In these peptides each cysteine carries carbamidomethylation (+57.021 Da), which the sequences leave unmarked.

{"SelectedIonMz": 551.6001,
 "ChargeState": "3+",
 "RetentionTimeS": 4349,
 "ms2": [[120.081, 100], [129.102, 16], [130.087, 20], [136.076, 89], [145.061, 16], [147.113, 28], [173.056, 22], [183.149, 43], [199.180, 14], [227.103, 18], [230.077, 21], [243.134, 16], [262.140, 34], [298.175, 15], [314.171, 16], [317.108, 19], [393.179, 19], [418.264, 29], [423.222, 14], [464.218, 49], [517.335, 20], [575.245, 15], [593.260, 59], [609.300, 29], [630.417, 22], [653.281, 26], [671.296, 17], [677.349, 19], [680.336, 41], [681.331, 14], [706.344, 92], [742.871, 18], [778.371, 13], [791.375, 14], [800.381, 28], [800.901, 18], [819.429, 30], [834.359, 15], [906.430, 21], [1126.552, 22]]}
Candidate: DGGSPISGYIIEAMDK [99%]
PTMs: none | Formula: C71H113N17O26S | Precursor mass error: +1.3 ppm | Matched intensity: 56% | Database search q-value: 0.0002 | Organism: Psylliodes chrysocephalus | Observed mass: 1651.778 Da | Residues the ladder does not order: D1-G2, P5-I6, S7-G8
Explained peaks:
- 706.344: y6
- 136.076: imm. Y
- 593.260: y5
- 464.218: y4
- 262.140: y2
- 819.429: y7
- 147.113: y1
- 173.056: b2
- 1126.552: y10
- 230.077: b3
- 130.087: y1-NH3
- 393.179: y3
- 317.108: b4
- 671.296: b8
- 129.102: y1-H2O
- 314.171: internal-IEA
- 243.134: internal-IE
- 145.061: a2
- 834.359: b9
- 575.245: y5-H2O
- 298.175: internal-SPI

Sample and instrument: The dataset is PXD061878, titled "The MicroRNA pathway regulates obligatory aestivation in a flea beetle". The biological source of the sample is Psylliodes chrysocephalus. Sample conditions: material: whole body, adult females (pool of 4). Protease used: trypsin. Run on Q Exactive, fragmented with HCD.